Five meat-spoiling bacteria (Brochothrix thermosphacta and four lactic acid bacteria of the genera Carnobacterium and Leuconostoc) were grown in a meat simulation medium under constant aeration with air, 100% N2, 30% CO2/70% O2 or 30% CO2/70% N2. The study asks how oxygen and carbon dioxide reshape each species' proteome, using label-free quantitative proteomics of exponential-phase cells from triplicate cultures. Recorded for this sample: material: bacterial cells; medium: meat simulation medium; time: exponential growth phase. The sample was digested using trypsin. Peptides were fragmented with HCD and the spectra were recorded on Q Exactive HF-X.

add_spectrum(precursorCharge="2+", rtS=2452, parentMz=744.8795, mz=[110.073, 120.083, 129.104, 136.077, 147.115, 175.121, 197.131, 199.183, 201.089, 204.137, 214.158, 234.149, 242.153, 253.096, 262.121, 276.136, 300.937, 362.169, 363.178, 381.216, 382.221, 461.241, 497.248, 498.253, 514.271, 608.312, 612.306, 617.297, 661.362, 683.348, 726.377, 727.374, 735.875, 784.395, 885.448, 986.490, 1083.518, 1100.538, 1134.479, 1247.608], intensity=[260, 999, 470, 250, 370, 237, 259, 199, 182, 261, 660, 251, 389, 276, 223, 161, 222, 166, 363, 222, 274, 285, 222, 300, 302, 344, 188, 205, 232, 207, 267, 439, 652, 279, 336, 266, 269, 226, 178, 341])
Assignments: 120.083 imm. F; 129.104 y1-H2O; 136.077 imm. Y; 147.115 y1; 214.158 a2; 242.153 b2; 262.121 FN internal; 612.306 y5; 683.348 y6; 735.875 parent-H2O++; 784.395 y7; 885.448 y8; 986.490 y9; 1083.518 y10-NH3; 1100.538 y10; 1247.608 y11
Sequence: QLFNTTTASYNTK
ID confidence: high, 99%
Modified residues: none | Formula: C65H101N17O23 | Monoisotopic mass: 1487.7256 Da | Bond coverage: 8 of 12 | Measured neutral mass: 1487.744 Da | Order not fixed by the main ion series: Q1-L2, S9-T12